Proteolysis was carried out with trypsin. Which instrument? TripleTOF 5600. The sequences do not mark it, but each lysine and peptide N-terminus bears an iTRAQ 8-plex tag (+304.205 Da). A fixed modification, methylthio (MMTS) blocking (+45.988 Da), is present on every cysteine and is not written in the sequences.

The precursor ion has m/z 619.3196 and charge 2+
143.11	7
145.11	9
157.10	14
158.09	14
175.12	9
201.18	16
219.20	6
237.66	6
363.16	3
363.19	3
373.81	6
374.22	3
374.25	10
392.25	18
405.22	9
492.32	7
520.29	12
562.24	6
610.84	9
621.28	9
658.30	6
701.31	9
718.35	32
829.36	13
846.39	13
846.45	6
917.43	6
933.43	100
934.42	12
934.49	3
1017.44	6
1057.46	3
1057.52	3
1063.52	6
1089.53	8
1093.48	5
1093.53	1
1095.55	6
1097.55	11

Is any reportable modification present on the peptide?
The answer is no.

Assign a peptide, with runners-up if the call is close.
SQPSETER, good

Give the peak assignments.
y1-NH3: 158.09
y1: 175.12
b1: 392.25
y5: 621.28
y6-NH3: 701.31
y7-NH3: 829.36
y7: 846.39
b6: 934.49
b7: 1063.52

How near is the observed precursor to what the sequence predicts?
Theoretical m/z 619.3199; mass error -0.5 ppm.